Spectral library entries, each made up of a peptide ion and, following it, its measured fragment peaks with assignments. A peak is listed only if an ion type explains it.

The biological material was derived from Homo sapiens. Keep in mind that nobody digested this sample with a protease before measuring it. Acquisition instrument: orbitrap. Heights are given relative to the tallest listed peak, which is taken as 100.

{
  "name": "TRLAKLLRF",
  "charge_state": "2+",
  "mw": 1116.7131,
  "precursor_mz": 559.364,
  "mass": [241.1296,305.1606,476.8245,548.3565,570.3717,655.4645,676.4507,683.4544,747.4875,768.5449,796.5410,860.5709,935.6093,999.6454,1117.7196],
  "abundance": [12,4,5,3,3,3,5,3,10,7,5,14,4,5,100],
  "ann": ["b2-17","y2-17","b8^2","y4","b5","a6","y5","b6","y6","a7","b7","y7","b8-17","y8-17","parent"]
}
Conf.: high

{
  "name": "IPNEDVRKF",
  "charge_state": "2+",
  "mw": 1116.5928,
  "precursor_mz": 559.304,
  "mass": [120.0809,183.1492,184.1082,212.1032,456.1725,549.3510,664.3781,793.4203,890.4372,907.4636,987.4918,1004.5162],
  "abundance": [26,6,7,17,7,45,19,33,15,100,19,88],
  "ann": ["imm(F)","a2","int. PN-28","int. PN","int. PNED","y4","y5","y6","y7-17","y7","y8-17","y8"]
}
Conf.: high